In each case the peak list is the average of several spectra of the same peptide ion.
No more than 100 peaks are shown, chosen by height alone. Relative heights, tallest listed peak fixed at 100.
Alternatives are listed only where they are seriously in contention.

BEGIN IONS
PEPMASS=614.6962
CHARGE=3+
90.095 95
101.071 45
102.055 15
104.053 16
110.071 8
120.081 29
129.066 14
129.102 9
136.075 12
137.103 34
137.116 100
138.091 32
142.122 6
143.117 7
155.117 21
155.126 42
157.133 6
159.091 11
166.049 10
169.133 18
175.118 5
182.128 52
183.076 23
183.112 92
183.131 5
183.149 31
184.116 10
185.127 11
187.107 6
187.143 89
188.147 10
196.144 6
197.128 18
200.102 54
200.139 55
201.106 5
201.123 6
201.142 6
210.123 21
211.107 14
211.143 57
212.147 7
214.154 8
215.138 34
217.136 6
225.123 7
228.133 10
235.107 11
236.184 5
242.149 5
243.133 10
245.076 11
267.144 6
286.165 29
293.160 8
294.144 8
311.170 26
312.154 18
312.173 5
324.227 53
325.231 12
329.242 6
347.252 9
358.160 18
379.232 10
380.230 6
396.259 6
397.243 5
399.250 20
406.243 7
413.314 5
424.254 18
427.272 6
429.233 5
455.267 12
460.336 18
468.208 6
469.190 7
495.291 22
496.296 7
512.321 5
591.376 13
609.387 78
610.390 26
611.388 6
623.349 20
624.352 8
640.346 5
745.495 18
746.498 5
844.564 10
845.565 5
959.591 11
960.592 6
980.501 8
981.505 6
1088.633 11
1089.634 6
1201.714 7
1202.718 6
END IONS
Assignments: 155.126 y1 +K(+8), 286.165 y2 +M, 399.250 y3 +L, 609.387 y5 +PL, 745.495 y6 +K(+8), 844.564 y7 +V, 959.591 y8 +D, 1088.633 y9 +E, 1201.714 y10 +L, 228.133 b2 +QV, 137.116 y1-18, 210.123 b2-18, 211.107 b2-17, 311.170 b3-18, 312.154 b3-17, 424.254 b4-18, 495.291 b5-18, 623.349 b6-18, 980.501 b9-18, 101.071 a1, 200.139 a2, 324.227 int(PLL), 347.252 int(K(+8)PL), 358.160 int(LED), 455.267 int(PLLM), 460.336 int(K(+8)PLL), 102.055 Imm-E, 104.053 Imm-M, 201.142 a2 iso1, 312.173 b3-18 iso1, 325.231 int(PLL) iso1, 496.296 b5-18 iso1, 610.390 y5 iso1, 611.388 y5 iso2, 624.352 b6-18 iso1, 746.498 y6 iso1, 845.565 y7 iso1, 960.592 y8 iso1, 981.505 b9-18 iso1, 1089.634 y9 iso1, 1202.718 y10 iso1
Rank 1: QVTIAQLEDVK(+8)PLLMK(+8)
Confidence: secure
PTMs: a heavy SILAC label on K11 and a heavy SILAC label on K16
Theoretical neutral mass: 1841.0667 Da
Protein's organism: Escherichia coli

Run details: Source organism: Escherichia coli. The experiment used HCD for fragmentation.